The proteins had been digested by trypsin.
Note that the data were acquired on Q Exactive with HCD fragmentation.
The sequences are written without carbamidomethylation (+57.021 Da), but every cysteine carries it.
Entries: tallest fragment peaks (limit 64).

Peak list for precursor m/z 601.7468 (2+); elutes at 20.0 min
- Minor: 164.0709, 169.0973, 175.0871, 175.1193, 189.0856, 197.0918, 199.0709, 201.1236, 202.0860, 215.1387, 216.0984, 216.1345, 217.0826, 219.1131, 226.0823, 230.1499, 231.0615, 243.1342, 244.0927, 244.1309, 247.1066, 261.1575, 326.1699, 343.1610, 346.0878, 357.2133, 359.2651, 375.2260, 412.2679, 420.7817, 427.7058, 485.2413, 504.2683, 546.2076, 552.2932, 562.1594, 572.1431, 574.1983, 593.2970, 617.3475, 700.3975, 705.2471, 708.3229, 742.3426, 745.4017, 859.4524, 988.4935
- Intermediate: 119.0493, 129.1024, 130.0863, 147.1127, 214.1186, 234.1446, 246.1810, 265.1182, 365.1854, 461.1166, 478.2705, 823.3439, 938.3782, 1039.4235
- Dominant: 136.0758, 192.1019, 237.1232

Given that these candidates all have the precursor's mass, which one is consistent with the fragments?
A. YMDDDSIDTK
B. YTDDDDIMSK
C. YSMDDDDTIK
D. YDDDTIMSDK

Candidate B. Matched ions (b and y): 2 for A, 10 for B, 2 for C and 3 for D.

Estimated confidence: very high
Marked peaks: y1-H2O at 129.1024, y1-NH3 at 130.0863, imm(Y) at 136.0758, y1 at 147.1127, int. TD-CO at 189.0856, int. TD-H2O at 199.0709, y2-H2O at 216.1345, int. TD at 217.0826, int. DD at 231.0615, y2 at 234.1446, a2 at 237.1232, b2-H2O at 247.1066, b2 at 265.1182, int. DDD at 346.0878, y3 at 365.1854, int. DDDD at 461.1166, y4 at 478.2705, y5 at 593.2970, y6 at 708.3229, y7 at 823.3439, y8 at 938.3782, y9 at 1039.4235
Apparently also in the isolation window: VNENQLEEVK (2+), giving b2 at 214.1186, y2 at 246.1810, b3 at 343.1610, y3 at 375.2260, y4 at 504.2683, y5 at 617.3475, y7 at 859.4524, y8 at 988.4935